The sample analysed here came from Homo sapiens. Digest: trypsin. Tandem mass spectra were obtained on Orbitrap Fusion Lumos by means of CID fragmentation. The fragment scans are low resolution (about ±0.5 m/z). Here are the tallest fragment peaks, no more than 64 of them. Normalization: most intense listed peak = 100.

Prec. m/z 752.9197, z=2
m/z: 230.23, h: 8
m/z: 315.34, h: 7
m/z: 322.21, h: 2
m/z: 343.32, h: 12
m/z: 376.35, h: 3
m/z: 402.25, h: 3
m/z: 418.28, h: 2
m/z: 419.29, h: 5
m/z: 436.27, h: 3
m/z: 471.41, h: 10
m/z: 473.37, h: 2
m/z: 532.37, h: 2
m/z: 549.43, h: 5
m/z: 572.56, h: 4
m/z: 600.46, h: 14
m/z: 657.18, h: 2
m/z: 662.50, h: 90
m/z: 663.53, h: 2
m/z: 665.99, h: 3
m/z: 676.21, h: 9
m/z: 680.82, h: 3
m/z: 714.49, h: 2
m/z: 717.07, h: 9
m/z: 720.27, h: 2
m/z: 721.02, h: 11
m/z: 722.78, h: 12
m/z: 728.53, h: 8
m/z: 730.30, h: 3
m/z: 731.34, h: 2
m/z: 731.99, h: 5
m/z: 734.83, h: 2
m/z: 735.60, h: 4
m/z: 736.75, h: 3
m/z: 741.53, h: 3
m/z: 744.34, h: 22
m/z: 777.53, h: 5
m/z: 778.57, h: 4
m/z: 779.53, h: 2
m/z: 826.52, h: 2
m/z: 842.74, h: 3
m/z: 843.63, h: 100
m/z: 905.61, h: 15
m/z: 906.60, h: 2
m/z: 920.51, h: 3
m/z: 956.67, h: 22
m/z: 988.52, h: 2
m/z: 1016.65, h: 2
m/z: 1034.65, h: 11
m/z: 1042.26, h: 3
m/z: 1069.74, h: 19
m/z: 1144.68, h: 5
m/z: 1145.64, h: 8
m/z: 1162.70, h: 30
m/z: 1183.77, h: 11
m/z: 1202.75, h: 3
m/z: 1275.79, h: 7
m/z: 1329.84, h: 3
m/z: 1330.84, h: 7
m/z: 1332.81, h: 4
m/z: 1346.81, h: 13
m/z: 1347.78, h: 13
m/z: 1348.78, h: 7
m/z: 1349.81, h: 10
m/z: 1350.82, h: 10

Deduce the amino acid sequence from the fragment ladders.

Precursor (2+) at m/z 752.9197: neutral mass 1503.825 Da.

y ladder, starting at 19.018 for water plus a proton, read from the C-terminus:
y2 322.21: +303.19 = a gap (could be F + R, or M(+15.99) + R, in either order)
y3 436.27: +114.06 = N
y4 549.43: +113.16 = L/I
y5 662.50: +113.07 = L/I
y6 777.53: +115.03 = D
y7 905.61: +128.08 = Q
y8 1034.65: +129.04 = E
y9 1162.70: +128.05 = Q
The whole peptide (MH+) lies 342.13 above the last y ion, matching L/I with the terminal +229.16

The b series is read from the N-terminus and starts from a proton (1.007):
b1 343.32: +342.31 = L/I with the terminal +229.16
b2 471.41: +128.09 = Q
b3 600.46: +129.05 = E
b4 728.53: +128.07 = Q
b5 843.63: +115.10 = D
b6 956.67: +113.04 = L/I
b7 1069.74: +113.07 = L/I
b8 1183.77: +114.03 = N
b9 1330.84: +147.07 = F
Delta (MH+ - H2O - last b): 155.98 = R

The spectrum matches [+229.1629]-IQEQDIINFR, whose calculated mass is 1503.825 Da. The steps do not tell L from I, so the letters chosen there are not shown by the ladders.

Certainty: firm
Annotation: 322.21 -> y_2+, 436.27 -> y_3+, 549.43 -> y_4+, 662.50 -> y_5+, 777.53 -> y_6+, 905.61 -> y_7+, 1034.65 -> y_8+, 1162.70 -> y_9+, 343.32 -> b_1+, 471.41 -> b_2+, 600.46 -> b_3+, 728.53 -> b_4+, 843.63 -> b_5+, 956.67 -> b_6+, 1069.74 -> b_7+, 1183.77 -> b_8+, 1330.84 -> b_9+, 418.28 -> y_3-H2O+, 419.29 -> y_3-NH3+, 532.37 -> y_4-NH3+, 1016.65 -> y_8-H2O+, 1144.68 -> y_9-H2O+, 1145.64 -> y_9-NH3+, 826.52 -> b_5-NH3+, 315.34 -> a_1+, 572.56 -> a_3+, 744.34 -> parent-H2O++, 663.53 -> y_5+ isotope, 906.60 -> y_7+ isotope